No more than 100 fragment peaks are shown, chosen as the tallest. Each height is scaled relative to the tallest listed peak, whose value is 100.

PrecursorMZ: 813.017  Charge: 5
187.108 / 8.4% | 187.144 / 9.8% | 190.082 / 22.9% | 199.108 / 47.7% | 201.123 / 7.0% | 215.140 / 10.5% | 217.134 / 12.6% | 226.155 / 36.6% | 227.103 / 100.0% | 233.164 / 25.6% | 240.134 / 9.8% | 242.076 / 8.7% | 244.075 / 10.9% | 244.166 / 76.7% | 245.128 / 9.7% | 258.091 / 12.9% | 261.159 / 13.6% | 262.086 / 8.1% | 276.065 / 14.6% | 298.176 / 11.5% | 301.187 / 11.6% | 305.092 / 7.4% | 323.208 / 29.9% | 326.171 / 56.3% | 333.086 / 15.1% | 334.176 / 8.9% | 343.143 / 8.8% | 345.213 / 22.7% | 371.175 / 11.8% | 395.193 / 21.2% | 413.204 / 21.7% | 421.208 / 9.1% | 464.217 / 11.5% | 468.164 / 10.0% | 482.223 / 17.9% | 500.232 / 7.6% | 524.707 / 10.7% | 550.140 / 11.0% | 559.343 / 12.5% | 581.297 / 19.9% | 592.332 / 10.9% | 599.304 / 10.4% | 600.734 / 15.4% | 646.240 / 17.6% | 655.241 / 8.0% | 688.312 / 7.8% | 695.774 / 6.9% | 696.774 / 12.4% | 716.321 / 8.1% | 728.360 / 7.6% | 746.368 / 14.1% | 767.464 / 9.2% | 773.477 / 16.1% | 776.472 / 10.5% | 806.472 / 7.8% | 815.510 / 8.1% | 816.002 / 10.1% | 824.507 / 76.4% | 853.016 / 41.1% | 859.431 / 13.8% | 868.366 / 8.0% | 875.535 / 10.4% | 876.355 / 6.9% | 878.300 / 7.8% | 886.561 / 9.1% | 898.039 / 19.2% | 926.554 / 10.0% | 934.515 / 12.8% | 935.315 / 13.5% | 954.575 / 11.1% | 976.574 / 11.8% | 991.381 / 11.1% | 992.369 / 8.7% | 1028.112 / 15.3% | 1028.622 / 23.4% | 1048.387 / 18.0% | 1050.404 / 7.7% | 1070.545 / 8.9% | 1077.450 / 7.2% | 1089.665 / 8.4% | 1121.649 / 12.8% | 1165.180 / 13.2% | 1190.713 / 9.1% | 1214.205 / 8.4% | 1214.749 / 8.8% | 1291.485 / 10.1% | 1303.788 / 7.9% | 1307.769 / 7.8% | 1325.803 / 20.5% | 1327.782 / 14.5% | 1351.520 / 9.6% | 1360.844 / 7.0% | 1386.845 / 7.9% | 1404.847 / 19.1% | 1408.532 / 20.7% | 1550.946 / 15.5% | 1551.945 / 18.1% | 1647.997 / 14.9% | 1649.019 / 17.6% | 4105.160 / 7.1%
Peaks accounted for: 244.17 = y(2), 345.21 = y(3), 559.34 = y(5), 773.48 = y(7), 886.56 = y(8), 1325.80 = y(12), 1550.95 = y(14), 1648.00 = y(15), 824.51 = y(15)^2, 898.04 = y(16)^2, 954.58 = y(17)^2, 1028.11 = y(18)^2, 1214.21 = y(22)^2, 333.09 = b(2), 550.14 = b(4), 935.32 = b(7), 468.16 = b(7)^2, 1048.39 = b(8), 524.71 = b(8)^2, 655.24 = b(10)^2, 1408.53 = b(11), 1077.45 = b(18)^2, 226.16 = y(2)-H2O, 1307.77 = y(12)-H2O, 767.46 = y(14)-NH3^2, 815.51 = y(15)-H2O^2, 816.00 = y(15)-NH3^2, 1291.49 = b(10)-H2O, 646.24 = b(10)-H2O^2, 695.77 = b(11)-H2O^2, 305.09 = a(2), 298.18 = TVP internal, 323.21 = PPK internal, 326.17 = VPE internal, 334.18 = SVF internal, 371.18 = PC[+57.0215]I internal, 413.20 = PEVS internal, 421.21 = SSVF internal, 500.23 = PEVSS internal, 599.30 = PEVSSV internal, 1028.62 = y(18)^2 M+1, 1551.95 = y(14) M+1
Possible peptides:
1) [+57.0215]-DC[+57.0215]GC[+57.0215]KPC[+57.0215]IC[+57.0215]TVPEVSSVFIFPPKPKDVLTITLTPK | uncertain, 40%
2) DC[+57.0215]GC[+57.0215]K[+57.0215]PC[+57.0215]IC[+57.0215]TVPEVSSVFIFPPKPKDVLTITLTPK | outside chance, 30%
3) something unlisted | outside chance, 30%
The doubt is over which residue is modified.

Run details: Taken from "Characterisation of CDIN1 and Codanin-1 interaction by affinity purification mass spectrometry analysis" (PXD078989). The sample is from Homo sapiens. The study asks which proteins interact with endogenous CDIN1, a protein mutated in congenital dyserythropoietic anaemia type I, in an erythroid cell line. It also characterises the CDIN1–Codanin-1 complex as an RNA nuclease. Affinity purification mass spectrometry used HUDEP-2 cells with endogenously 3xFLAG-tagged CDIN1, compared against untagged wild-type cells. The sample: strain: HUDEP-2. Proteins were cut into peptides with trypsin. Instrument: Q Exactive (fragmentation by HCD).